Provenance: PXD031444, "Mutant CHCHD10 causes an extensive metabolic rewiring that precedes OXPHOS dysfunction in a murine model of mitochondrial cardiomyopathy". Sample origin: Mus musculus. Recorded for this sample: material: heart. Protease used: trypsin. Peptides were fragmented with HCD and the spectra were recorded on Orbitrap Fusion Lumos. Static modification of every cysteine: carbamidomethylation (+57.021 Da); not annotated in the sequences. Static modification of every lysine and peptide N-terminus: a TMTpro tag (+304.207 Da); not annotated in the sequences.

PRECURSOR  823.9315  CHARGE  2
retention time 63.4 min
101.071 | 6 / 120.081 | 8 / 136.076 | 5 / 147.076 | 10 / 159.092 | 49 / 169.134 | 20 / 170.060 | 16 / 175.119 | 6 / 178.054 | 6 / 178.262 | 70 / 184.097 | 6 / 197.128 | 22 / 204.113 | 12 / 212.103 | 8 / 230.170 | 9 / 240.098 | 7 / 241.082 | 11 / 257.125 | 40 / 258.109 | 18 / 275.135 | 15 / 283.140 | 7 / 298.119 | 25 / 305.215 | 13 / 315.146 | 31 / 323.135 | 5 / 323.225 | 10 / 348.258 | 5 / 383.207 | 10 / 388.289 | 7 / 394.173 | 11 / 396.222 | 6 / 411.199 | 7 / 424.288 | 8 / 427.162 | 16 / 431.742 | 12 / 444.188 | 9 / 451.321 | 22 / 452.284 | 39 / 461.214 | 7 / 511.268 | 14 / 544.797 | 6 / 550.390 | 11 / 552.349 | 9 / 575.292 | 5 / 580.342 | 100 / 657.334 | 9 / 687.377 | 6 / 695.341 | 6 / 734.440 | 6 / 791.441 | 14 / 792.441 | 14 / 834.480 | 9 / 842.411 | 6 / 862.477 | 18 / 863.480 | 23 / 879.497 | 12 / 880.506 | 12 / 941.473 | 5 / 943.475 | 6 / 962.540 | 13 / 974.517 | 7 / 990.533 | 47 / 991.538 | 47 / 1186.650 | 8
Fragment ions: y(1) +Q 147.076; y(2) +Q 275.135; y(3) +W 461.214; y(5) +PV 657.334; b(1) +F 452.284; b(2) +Q 580.342; b(4) +PN 791.441; b(5) +A 862.477; b(6) +Q 990.533; b(8) +PV 1186.650; y(2)-H2O 257.125; y(2)-NH3 258.109; y(3)-NH3 444.188; a(1) 424.288; a(2) 552.349; a(5) 834.480; a(6) 962.540; int PNA 283.140; int PVW 383.207; int AQPV 396.222; int QPNA 411.199; int QPVW 511.268; Imm-Q 101.071; Imm-F 120.081; Imm-W 159.092; intact tag 305.215; b(4) iso1 792.441; b(6) iso1 991.538
Assignment: FQPNAQPVWQQ, probability 99%
Mods: only the fixed ones
Formula: C70[13C]7H112N18[15N]2O20
Theoretical neutral mass: 1645.8537 Da
Cleavages seen: 8 of 10
Organism: Mus musculus
Observed mass: 1645.848 Da